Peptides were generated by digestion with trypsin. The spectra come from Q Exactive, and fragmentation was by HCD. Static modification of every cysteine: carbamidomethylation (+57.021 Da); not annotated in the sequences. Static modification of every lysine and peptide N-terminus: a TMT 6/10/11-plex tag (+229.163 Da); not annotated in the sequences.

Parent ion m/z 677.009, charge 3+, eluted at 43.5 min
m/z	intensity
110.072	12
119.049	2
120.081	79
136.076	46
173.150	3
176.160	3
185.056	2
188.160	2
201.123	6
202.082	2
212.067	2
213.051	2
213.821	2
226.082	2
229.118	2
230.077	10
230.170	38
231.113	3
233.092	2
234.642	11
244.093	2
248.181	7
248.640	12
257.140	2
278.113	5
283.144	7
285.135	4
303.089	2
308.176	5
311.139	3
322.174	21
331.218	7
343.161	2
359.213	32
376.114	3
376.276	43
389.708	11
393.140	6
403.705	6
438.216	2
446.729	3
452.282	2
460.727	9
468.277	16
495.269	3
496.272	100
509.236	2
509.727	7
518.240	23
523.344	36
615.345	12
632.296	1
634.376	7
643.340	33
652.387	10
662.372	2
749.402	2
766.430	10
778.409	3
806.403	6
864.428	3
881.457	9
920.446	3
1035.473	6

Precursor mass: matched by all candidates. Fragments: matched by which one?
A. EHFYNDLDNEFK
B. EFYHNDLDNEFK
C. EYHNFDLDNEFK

A, EHFYNDLDNEFK. In terms of matched b and y ions, the counts are 17 for A, 13 for B and 11 for C.

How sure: 0.99
Peak assignments: 110.072 = immonium H, 120.081 = immonium F, 136.076 = immonium Y, 201.123 = internal DL-CO, 202.082 = internal ND-CO, 226.082 = internal NE-H2O, 229.118 = internal DL, 230.077 = internal ND, 230.170 = intact tag, 244.093 = internal NE, 248.640 = b2^2, 257.140 = internal HF-CO, 278.113 = internal YN, 283.144 = internal FY-CO, 285.135 = internal HF, 311.139 = internal FY, 322.174 = b3^2, 331.218 = a1, 343.161 = internal NDL, 359.213 = b1, 376.276 = y1, 393.140 = internal YND, 403.705 = b4^2, 460.727 = b5^2, 468.277 = a2, 496.272 = b2, 509.236 = b6-H2O^2, 509.727 = b6-NH3^2, 518.240 = b6^2, 523.344 = y2, 615.345 = a3, 632.296 = b8^2, 634.376 = y3-H2O, 643.340 = b3, 652.387 = y3, 749.402 = y4-NH3, 766.430 = y4, 778.409 = a4, 806.403 = b4, 864.428 = y5-NH3, 881.457 = y5, 920.446 = b5, 1035.473 = b6